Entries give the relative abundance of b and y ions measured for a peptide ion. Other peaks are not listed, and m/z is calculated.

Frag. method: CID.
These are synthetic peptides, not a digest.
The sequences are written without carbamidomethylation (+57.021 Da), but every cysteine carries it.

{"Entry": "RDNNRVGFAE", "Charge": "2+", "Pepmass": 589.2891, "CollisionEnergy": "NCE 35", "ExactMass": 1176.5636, "Mz": [219.098,272.135,328.665,378.199,386.178,396.704,406.710,480.244,500.221,511.239,515.763,522.256,656.322,678.357,792.400,906.443,1021.470], "abundance": [19,35,31,8,15,8,8,38,19,4,77,12,8,15,15,100,15], "ion": ["y2","b2","b5++","b6++","b3","y7++","b7++","b8++","b4","y9++","b9++","y5","b5","y6","y7","y8","y9"]}

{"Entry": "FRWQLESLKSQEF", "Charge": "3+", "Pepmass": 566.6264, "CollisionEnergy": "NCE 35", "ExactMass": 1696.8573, "Mz": [166.086,295.129,309.661,366.203,419.719,423.187,430.724,474.240,484.240,490.256,510.219,530.782,540.782,594.830,618.315,638.314,702.375,731.399,751.398,766.896,838.430,860.441,947.473,967.473,1060.557], "abundance": [6,3,1,6,5,2,22,14,7,1,5,17,3,8,4,15,15,5,4,100,15,4,1,4,3], "ion": ["y1","y2","b4++","b5++","y7++","y3","b6++","b7++","y8++","b3","y4","b8++","y9++","b9++","b4","y5","b11++","b5","y6","b12++","y7","b6","b7","y8","b8"]}

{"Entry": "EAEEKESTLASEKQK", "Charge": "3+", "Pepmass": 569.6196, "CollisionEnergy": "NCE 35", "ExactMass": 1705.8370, "Mz": [201.087,202.137,275.171,310.174,330.130,345.693,402.235,403.266,452.759,459.172,496.275,509.240,532.309,544.759,560.796,619.341,624.843,689.365,690.378,716.310,753.886,780.873,789.404,803.462,904.510,1017.474,1088.511], "abundance": [3,3,8,15,3,27,18,19,6,3,9,1,15,4,13,84,34,37,100,5,41,38,9,13,9,3,3], "ion": ["b2","y3++","y2","y5++","b3","y6++","y7++","y3","y8++","b4","y9++","b9++","y4","b10++","y10++","y5","y11++","y12++","y6","b6","y13++","b14++","y14++","y7","y8","b9","b10"]}

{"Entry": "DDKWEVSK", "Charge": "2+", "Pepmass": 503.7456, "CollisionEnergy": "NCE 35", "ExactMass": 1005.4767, "Mz": [147.113,231.061,234.145,324.671,333.213,359.156,388.719,446.232,462.256,545.235,648.335,674.278,773.346,776.430,860.378], "abundance": [1,1,9,1,11,2,45,100,11,5,49,7,8,5,5], "ion": ["y1","b2","y2","y5++","y3","b3","y6++","y7++","y4","b4","y5","b5","b6","y6","b7"]}